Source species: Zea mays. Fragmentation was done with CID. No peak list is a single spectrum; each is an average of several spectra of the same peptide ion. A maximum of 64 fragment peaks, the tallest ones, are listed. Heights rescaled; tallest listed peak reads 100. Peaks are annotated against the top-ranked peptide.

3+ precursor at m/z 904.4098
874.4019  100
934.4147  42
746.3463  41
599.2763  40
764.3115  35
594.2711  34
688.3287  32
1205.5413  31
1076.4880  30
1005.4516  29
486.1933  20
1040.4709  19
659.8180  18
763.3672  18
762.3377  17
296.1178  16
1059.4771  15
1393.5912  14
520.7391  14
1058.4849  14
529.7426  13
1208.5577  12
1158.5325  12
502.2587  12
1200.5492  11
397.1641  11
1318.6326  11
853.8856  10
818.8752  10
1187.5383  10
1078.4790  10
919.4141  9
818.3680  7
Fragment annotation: {"y2": 296.1178, "y3": 397.1641, "y6": 764.3115, "y8": 934.4147, "y9": 1005.4516, "y10": 1076.4880, "y13": 1393.5912, "y17^2+": 919.4141, "b4": 486.1933, "b5": 599.2763, "b6": 746.3463, "b7": 874.4019, "b9": 1058.4849, "b22^2+": 1208.5577, "y10-NH3": 1059.4771, "y10-H2O^2+": 529.7426, "y11-H2O^2+": 594.2711, "b9-H2O": 1040.4709}
Suggested sequence: C(+57.02)PEVLFQPSM(+15.99)IGMEAAGIHETTYN
Chance of being right: 0.95
Other possibilities: n/a
Modifications: carbamidomethylation on C1 and oxidation on M10; Calculated monoisotopic mass: 2710.2077 Da; Bonds covered: 12 of 23; Order taken from the database: C1-V4, P8-S9, M10-I11, G12-E14, G17-I18, H19-T21, Y23-N24